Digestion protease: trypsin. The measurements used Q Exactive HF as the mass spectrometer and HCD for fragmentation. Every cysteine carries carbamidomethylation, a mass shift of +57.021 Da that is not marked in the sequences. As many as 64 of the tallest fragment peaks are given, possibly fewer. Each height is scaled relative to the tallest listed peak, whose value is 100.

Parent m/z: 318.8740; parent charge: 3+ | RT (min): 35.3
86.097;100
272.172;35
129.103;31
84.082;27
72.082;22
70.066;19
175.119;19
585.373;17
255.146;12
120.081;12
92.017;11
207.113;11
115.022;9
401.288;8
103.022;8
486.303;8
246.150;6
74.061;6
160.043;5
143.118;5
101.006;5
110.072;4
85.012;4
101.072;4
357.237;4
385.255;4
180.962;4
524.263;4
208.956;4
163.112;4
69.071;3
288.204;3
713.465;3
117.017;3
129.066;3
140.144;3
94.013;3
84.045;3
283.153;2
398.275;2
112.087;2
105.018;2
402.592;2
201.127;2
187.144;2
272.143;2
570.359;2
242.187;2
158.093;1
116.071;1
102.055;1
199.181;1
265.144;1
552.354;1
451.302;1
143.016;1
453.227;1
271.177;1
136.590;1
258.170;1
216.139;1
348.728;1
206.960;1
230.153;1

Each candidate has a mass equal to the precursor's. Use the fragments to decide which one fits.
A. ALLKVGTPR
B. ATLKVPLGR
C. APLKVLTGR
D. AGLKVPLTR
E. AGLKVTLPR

AGLKVTLPR (E).

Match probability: 0.99
Peak assignments: 70.066 is Imm-P | 72.082 is Imm-V | 74.061 is Imm-T | 84.082 is Imm-K-NH3 | 86.097 is Imm-L/I | 101.072 is a2 | 112.087 is Imm-R-NH3 | 129.066 is b2 | 136.590 is y2++ | 158.093 is y1-NH3 | 175.119 is y1 | 242.187 is internal LK | 255.146 is y2-NH3 | 272.172 is y2 | 348.728 is y6-NH3++ | 357.237 is y6++ | 385.255 is y3 | 398.275 is internal GLKV | 451.302 is b5-H2O | 486.303 is y4 | 552.354 is b6-H2O | 570.359 is b6 | 585.373 is y5 | 713.465 is y6